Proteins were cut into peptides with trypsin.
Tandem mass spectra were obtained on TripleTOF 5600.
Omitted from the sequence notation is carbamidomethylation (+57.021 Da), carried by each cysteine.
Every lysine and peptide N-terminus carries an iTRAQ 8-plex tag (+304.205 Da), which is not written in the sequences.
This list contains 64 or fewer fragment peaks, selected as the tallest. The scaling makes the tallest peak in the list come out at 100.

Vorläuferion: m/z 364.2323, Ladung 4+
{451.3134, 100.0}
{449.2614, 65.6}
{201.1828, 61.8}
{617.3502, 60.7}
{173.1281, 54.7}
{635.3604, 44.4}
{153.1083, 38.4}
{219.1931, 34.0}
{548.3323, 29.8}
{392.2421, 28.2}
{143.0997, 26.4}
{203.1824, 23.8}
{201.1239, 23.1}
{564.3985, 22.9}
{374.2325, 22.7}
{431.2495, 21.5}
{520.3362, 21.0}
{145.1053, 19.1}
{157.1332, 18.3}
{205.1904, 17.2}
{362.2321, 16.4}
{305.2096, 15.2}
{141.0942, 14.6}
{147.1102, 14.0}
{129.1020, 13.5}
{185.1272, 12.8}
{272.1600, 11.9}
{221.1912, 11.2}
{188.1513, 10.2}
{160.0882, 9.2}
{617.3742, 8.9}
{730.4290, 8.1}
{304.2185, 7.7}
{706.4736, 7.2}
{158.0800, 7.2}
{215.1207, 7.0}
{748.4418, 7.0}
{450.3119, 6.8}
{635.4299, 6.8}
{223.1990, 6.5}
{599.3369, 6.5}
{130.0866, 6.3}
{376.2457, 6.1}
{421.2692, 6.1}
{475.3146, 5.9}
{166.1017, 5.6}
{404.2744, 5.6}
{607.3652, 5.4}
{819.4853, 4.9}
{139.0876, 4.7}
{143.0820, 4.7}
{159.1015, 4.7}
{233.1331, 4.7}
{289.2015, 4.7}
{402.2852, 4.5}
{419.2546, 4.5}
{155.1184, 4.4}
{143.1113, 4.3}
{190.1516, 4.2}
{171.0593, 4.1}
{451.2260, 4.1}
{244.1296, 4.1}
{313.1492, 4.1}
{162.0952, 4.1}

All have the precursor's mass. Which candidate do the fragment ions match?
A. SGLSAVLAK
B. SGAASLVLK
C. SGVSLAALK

Answer: C (SGVSLAALK).

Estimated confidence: very strong
Marked peaks: 451.3134 [y(1)], 564.3985 [y(2)], 635.4299 [y(3)], 706.4736 [y(4)], 392.2421 [b(1)], 449.2614 [b(2)], 548.3323 [b(3)], 635.3604 [b(4)], 748.4418 [b(5)], 819.4853 [b(6)], 431.2495 [b(2)-H2O], 617.3502 [b(4)-H2O], 730.4290 [b(5)-H2O], 421.2692 [a(2)], 520.3362 [a(3)], 607.3652 [a(4)], 143.0820 [AA internal], 157.1332 [LA-CO internal], 173.1281 [SL-CO internal], 185.1272 [LA internal], 201.1239 [SL internal], 244.1296 [GVS internal], 272.1600 [SLA internal], 305.2096 [intact tag]